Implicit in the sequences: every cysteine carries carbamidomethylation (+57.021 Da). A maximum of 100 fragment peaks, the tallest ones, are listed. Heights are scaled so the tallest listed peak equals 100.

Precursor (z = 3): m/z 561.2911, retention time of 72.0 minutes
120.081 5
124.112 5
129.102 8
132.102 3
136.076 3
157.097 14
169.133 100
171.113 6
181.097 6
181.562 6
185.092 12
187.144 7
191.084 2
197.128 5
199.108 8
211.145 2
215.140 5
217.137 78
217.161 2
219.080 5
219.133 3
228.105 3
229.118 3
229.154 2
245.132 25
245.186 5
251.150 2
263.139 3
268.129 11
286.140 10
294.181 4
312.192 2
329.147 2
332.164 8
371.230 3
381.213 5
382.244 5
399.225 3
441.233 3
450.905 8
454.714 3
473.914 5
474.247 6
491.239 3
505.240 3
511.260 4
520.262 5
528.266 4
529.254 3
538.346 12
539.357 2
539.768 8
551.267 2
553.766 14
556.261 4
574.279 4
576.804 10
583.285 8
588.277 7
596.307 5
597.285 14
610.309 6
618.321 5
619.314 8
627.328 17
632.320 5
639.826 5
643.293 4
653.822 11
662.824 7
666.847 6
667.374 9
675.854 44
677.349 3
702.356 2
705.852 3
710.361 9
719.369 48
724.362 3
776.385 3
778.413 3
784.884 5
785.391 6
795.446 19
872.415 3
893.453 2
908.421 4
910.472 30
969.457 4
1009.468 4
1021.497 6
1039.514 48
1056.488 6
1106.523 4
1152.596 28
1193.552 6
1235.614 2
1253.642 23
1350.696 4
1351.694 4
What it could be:
  LMSPTLEDQERHLL (confidence 0.99)
Modified residues: none | Mass error: +0.6 ppm | Explained intensity: 63% | Cleavages seen: 12 of 13 | Taxon: Homo sapiens | Observed mass: 1680.851 Da
Ion assignments: [(132.102, "y1+"), (157.097, "int(SP-CO)"), (171.113, "int(PT-CO)"), (181.097, "int(PT-H2O)"), (185.092, "int(SP)"), (187.144, "int(TL-CO)"), (191.084, "int(MS-CO)"), (197.128, "int(TL-H2O)"), (199.108, "int(PT)"), (215.140, "int(TL)"), (217.137, "a2+"), (219.080, "int(MS)"), (245.132, "b2+"), (245.186, "y2+"), (251.150, "int(HL)"), (268.129, "int(SPT-H2O)"), (286.140, "int(SPT)"), (294.181, "int(PTL-H2O)"), (312.192, "int(PTL)"), (332.164, "b3+"), (382.244, "y3+"), (399.225, "int(SPTL)"), (441.233, "int(PTLE)"), (450.905, "y11+++"), (511.260, "y8-H2O++"), (520.262, "y8++"), (538.346, "y4+"), (551.267, "int(QERH)"), (556.261, "int(PTLED)"), (576.804, "y9++"), (618.321, "y10-H2O++"), (627.328, "y10++"), (666.847, "y11-H2O++"), (675.854, "y11++"), (710.361, "y12-H2O++"), (719.369, "y12++"), (778.413, "y6-NH3+"), (784.884, "y13++"), (785.391, "y13++ iso1"), (795.446, "y6+"), (893.453, "y7-NH3+"), (910.472, "y7+"), (1021.497, "y8-H2O+"), (1039.514, "y8+"), (1152.596, "y9+"), (1253.642, "y10+"), (1350.696, "y11+"), (1351.694, "y11+ iso1")]

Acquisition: The origin of the sample is Homo sapiens. The peptides result from digestion with chymotrypsin. Instrument and fragmentation method: Orbitrap Eclipse, HCD.